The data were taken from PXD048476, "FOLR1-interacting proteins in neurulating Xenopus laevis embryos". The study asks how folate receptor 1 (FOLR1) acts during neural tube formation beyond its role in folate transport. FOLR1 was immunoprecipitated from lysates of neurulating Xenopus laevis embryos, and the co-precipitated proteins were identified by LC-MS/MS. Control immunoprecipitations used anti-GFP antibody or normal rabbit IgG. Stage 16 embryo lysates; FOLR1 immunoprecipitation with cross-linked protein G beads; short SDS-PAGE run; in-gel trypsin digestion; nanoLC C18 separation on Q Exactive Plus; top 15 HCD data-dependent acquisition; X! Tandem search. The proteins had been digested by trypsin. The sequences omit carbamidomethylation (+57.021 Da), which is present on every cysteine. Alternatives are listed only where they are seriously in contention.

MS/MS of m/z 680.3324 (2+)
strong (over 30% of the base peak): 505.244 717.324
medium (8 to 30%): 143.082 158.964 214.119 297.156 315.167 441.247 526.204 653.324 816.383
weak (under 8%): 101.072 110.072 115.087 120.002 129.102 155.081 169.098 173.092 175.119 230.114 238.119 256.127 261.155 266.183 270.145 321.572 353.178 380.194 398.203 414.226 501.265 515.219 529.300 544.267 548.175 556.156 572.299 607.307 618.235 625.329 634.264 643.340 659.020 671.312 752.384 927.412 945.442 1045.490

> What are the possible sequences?
AAATTQVPDPM(+15.99)NK
Reliability: 99%
Alternatives: none found

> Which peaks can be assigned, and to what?
- y2, 261.155
- y4, 505.244
- y6, 717.324
- y7, 816.383
- y9, 1045.490
- b2, 143.082
- b3, 214.119
- b4, 315.167
- b6, 544.267
- b7, 643.340
- y1-H2O, 129.102
- y4-CH4SO, 441.247
- y6-CH4SO, 653.324
- y8-NH3, 927.412
- b4-H2O, 297.156
- b5-H2O, 398.203
- b7-H2O, 625.329
- a2, 115.087
- internal AT-H2O, 155.081
- internal AT, 173.092
- internal TQ, 230.114
- imm Q, 101.072

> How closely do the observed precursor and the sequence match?
The deviation from the calculated m/z of 680.3323 is +0.2 ppm.

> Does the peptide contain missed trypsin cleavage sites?
Zero missed sites.

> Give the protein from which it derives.
Zona pellucida sperm-binding protein 3 (zp3.S, Q91728), residues 314 to 326 (other genes whose proteins hold it: 1).